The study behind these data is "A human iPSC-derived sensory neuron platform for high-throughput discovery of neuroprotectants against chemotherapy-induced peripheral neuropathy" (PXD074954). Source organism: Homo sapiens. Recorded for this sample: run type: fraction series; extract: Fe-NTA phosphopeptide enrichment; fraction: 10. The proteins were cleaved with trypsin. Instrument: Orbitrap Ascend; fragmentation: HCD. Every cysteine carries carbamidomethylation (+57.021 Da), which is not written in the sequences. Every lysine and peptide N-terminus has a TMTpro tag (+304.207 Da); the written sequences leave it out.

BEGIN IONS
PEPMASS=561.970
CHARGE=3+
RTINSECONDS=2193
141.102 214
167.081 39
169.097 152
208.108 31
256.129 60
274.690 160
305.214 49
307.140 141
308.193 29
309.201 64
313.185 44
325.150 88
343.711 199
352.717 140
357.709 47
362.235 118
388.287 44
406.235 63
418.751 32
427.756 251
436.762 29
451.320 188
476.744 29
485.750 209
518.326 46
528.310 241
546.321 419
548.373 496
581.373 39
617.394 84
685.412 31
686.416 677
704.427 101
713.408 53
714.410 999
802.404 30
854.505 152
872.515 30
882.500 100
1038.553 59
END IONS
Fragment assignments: internal PA-CO at 141.102, internal PA at 169.097, internal SPA at 256.129, y2^2+ at 274.690, cleaved tag at 305.214, y3-H3PO4^2+ at 309.201, y4-H3PO4^2+ at 352.717, b1 at 362.235, y6-H3PO4^2+ at 436.762, y1 at 451.320, y6-H2O^2+ at 476.744, y6^2+ at 485.750, a3 at 518.326, b3-H2O at 528.310, b3 at 546.321, y2 at 548.373, y3-H3PO4 at 617.394, a5 at 686.416, y4-H3PO4 at 704.427, b5 at 714.410, y4 at 802.404, a7 at 854.505, y6-H3PO4 at 872.515, b7 at 882.500, b9-H3PO4 at 1038.553
Likeliest peptide: GPSPAPASS(ph)PK (almost certain)
Molecular formula: C59[13C]14H121N14[15N]4O24P | Monoisotopic mass: 1682.8890 Da | Explained intensity: 81% | Bonds covered: 6 of 10 | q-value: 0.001 | From protein: Splicing factor, arginine/serine-rich 19 (SCAF1, Q9H7N4) | Species: Homo sapiens | Residues the ladder does not order: P2-S3, P4-A5, P6-A7, S8-S9